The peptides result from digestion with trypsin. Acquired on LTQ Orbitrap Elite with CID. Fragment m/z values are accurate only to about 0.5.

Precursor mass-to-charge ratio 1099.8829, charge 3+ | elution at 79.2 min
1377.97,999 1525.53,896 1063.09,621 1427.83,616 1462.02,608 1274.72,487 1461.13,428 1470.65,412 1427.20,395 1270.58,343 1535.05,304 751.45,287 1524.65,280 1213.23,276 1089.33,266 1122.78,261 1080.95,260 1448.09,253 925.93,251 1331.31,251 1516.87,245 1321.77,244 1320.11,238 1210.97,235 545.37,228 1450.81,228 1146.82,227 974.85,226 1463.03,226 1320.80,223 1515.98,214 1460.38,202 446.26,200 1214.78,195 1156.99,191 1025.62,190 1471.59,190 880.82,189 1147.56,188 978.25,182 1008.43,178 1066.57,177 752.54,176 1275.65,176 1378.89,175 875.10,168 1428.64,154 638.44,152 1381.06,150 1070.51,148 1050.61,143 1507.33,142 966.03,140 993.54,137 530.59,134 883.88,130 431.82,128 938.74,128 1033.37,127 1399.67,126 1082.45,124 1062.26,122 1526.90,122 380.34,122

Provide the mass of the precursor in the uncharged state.
From (m/z − 1.00728) × 3 we get 3296.627 Da.

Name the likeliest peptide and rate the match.
#1 LHEEEIQELQAQIQEQHVQIDVDVSKPD [99%]

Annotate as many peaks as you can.
- b3 or y7^2, 380.34
- y4, 446.26
- y5, 545.37
- b5, 638.44
- b6, 751.45
- b6 isotope, 752.54
- y16^2, 925.93
- b8, 1008.43
- y19^2, 1089.33
- y11, 1214.78
- b21^2, 1270.58
- b22^2, 1320.11
- b11, 1320.80
- b24^2, 1427.20
- b25-H2O^2, 1461.13
- b25^2, 1470.65
- y26^2, 1524.65
- b26-H2O^2, 1525.53

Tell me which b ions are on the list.
b5, b6, b8, b11, b21, b22, b24 and b25.

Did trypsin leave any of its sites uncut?
It has none.

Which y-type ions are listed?
y4, y5, y11, y16, y19 and y26.

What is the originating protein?
Vimentin (VIM, P08670), residues 237 to 264.